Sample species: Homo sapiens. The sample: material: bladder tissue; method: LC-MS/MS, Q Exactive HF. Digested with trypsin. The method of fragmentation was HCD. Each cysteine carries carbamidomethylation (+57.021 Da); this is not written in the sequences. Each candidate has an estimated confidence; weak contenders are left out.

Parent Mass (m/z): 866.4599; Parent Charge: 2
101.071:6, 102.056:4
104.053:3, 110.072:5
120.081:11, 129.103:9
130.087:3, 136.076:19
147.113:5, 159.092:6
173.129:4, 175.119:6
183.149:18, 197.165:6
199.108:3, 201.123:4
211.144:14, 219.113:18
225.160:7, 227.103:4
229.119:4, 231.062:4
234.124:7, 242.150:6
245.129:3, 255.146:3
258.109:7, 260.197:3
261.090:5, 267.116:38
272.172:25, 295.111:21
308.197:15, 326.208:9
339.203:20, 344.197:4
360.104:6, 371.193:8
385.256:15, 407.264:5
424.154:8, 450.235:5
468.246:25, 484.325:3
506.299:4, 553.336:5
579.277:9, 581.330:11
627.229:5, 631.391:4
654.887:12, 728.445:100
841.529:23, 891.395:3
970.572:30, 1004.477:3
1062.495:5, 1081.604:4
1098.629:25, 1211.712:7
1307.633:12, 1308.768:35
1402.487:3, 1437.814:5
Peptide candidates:
  YMEPLQEIPFVIPR (99%)
Calculated mass: 1730.9066 Da
Error: -0.8 ppm
Protein match: Intermembrane lipid transfer protein VPS13B (VPS13B, Q7Z7G8)
Residues: 1130-1143
Observed mass: 1730.905 Da
Order taken from the database: Y1-M2
Annotated peaks: y1+ = 175.119, y2+ = 272.172, y3+ = 385.256, y4+ = 484.325, y5+ = 631.391, y6+ = 728.445, y7+ = 841.529, y8+ = 970.572, y9+ = 1098.629, y10+ = 1211.712, y11+ = 1308.768, y11++ = 654.887, y12+ = 1437.814, b2+ = 295.111, b3+ = 424.154, b7+ = 891.395, b8+ = 1004.477, y2-NH3+ = 255.146, y9-NH3+ = 1081.604, a2+ = 267.116, int PL-CO = 183.149, int EP-CO = 199.108, int PL = 211.144, int EP = 227.103, int LQ = 242.150, int PF = 245.129, int QE = 258.109, int ME = 261.090, int PLQ = 339.203, int PFV = 344.197, int LQE = 371.193, int EPLQ = 468.246, int PLQEI = 581.330, imm. Q = 101.071, imm. E = 102.056, imm. M = 104.053, imm. F = 120.081, imm. Y = 136.076